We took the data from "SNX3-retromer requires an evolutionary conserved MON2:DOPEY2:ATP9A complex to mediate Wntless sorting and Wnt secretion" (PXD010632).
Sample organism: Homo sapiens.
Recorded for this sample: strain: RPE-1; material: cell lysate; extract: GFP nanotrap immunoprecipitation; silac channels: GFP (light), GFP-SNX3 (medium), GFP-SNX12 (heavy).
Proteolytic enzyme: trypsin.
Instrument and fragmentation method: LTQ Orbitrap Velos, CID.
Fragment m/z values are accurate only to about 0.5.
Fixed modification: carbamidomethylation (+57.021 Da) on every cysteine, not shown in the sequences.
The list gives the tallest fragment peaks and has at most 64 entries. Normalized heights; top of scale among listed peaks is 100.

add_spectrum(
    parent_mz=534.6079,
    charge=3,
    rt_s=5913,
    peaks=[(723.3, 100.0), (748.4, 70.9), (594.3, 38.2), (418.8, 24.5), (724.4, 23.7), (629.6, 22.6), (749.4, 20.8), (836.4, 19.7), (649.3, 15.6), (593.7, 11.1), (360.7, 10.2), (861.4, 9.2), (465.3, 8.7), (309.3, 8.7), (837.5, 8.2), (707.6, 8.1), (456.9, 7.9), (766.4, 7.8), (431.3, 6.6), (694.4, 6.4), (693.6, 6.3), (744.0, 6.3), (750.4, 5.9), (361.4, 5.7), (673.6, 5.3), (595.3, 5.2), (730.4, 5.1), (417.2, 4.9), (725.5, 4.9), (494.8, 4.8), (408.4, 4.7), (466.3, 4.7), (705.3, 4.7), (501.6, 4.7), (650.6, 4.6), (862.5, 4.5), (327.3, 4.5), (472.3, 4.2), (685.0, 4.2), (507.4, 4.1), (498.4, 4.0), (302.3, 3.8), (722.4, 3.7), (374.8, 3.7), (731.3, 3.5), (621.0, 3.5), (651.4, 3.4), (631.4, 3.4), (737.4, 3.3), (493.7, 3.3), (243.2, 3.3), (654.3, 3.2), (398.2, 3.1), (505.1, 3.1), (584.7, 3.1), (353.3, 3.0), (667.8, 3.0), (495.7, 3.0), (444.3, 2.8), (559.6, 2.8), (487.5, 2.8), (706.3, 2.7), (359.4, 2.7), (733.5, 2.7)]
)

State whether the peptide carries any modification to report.
Yes, the peptide carries a heavy SILAC label on K5 and a heavy SILAC label on K13.

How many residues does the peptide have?
It has 13 residues.

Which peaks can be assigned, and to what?
465.3 -> y3 +YFK(+8.01), 594.3 -> y4 +E, 723.3 -> y5 +E, 836.4 -> y6 +I, 418.8 -> y6^2+, 593.7 -> y9^2+ +K(+8.01)DV, 629.6 -> y10^2+ +A, 766.4 -> b7, 705.3 -> y5-H2O, 398.2 -> b4-H2O, 649.3 -> b6-H2O, 748.4 -> b7-H2O, 861.4 -> b8-H2O, 595.3 -> y4 iso1, 749.4 -> b7-H2O iso1, 837.5 -> y6 iso1

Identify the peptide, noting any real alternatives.
1. ESQAK(+8.01)DVIEEYFK(+8.01)	0.99